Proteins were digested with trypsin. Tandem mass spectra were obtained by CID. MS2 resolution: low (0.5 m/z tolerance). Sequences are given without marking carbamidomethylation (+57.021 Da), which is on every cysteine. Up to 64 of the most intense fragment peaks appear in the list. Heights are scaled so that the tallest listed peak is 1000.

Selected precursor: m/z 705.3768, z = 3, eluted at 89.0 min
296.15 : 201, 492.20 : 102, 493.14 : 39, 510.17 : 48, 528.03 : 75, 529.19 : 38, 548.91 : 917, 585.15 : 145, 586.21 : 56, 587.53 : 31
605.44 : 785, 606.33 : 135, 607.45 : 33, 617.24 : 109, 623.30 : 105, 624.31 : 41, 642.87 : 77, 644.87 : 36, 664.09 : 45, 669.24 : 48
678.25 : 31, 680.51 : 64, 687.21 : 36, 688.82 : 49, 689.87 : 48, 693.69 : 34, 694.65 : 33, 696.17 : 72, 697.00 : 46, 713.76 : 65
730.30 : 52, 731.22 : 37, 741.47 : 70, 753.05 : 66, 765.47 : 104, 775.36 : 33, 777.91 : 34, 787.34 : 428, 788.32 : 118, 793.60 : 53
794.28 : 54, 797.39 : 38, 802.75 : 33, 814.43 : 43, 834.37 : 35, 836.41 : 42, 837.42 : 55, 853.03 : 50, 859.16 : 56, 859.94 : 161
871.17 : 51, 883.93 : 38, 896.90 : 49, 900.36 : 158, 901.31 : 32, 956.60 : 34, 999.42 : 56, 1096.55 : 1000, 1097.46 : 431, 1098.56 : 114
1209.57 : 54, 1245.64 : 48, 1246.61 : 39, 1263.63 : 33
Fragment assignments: -
Top candidate: no confident match